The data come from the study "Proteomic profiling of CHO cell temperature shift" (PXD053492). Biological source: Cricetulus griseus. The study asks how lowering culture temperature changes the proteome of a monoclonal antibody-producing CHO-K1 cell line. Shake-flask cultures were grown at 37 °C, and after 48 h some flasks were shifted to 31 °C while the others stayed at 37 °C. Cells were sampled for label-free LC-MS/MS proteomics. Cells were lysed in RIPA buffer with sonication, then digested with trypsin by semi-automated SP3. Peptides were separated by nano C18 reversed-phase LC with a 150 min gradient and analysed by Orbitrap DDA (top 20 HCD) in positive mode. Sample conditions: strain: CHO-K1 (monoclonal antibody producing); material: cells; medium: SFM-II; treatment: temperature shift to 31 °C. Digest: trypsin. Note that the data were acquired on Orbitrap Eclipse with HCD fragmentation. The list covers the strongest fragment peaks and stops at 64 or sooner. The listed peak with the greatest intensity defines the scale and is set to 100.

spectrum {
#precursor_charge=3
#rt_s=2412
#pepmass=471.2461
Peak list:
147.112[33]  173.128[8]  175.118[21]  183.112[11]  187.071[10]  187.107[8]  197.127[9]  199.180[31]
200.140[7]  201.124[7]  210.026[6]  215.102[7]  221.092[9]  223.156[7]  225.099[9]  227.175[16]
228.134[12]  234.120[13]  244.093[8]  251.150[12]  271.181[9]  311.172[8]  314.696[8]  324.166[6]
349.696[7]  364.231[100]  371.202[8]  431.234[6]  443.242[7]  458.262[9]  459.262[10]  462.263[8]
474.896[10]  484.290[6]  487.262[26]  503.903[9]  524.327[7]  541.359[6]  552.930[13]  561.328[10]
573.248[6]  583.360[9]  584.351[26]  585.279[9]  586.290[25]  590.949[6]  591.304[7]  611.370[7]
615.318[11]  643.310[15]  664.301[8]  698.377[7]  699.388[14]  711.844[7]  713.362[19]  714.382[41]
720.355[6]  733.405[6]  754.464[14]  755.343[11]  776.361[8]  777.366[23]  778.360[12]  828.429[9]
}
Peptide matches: {"HIGYLEISQHSK": "99%"}
Elemental formula: C63H98N18O19
Calculated monoisotopic mass: 1410.7256 Da
Intensity explained: 15%
Backbone bonds with an ion: 6 of 11
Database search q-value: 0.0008
Order not fixed by the main ion series: H1-I2, G3-L5, S8-Q9, H10-S11
Fragment matches: {"y1+": 147.112, "a2+": 223.156, "b2+": 251.150, "y3+": 371.202, "y5+": 586.290, "y6+": 699.388, "b6+": 713.362, "y7+": 828.429}